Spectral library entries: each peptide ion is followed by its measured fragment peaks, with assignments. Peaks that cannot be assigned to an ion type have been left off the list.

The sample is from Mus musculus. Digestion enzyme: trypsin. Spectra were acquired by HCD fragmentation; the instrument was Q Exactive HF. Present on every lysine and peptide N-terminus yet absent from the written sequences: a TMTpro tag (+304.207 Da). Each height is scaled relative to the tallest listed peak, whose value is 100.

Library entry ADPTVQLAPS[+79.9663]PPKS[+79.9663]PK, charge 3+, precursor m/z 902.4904
305.215(17.5) "tag ion",348.257(9.2) "a1",376.252(23.9) "b1",426.235(5.2) "int. PTVQ",451.321(17.1) "y1",
491.279(100.0) "b2",530.364(4.7) "y2-H2O",539.319(3.0) "int. PTVQL",548.374(42.0) "y2",573.879(4.3) "y5-H3PO4 2+",
610.355(3.1) "int. PTVQLA",617.396(10.7) "y3-H3PO4",622.406(28.0) "y6-H3PO4 2+",627.414(3.1) "int. PPK",671.369(13.5) "b4-H2O",
689.381(15.9) "b4",760.454(6.8) "a5",770.439(5.3) "b5-H2O",788.449(19.1) "b5",916.508(21.5) "b6",
1029.591(13.3) "b7",1100.629(15.3) "b8",1146.748(4.1) "y5-H3PO4",1243.807(6.8) "y6-H3PO4"
Posterior probability: 0.99

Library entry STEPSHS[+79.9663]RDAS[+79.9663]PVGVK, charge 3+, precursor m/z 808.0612
305.215(51.0) "tag ion",392.247(34.0) "b1",451.320(100.0) "y1",475.284(6.3) "b2-H2O",493.295(14.9) "b2",
550.389(14.5) "y2",594.342(15.0) "a3",604.327(8.2) "b3-H2O",607.410(60.2) "y3",622.337(66.8) "b3",
642.320(34.7) "b9-H3PO4 2+",677.838(11.1) "b10-H3PO4 2+",706.479(8.7) "y4",719.388(8.3) "b4",803.532(60.3) "y5",
806.423(11.6) "b5",943.590(9.7) "y7-H3PO4"
Posterior probability: 0.90
Other possibilities: STEPS[+79.9663]HSRDAS[+79.9663]PVGVK 0.05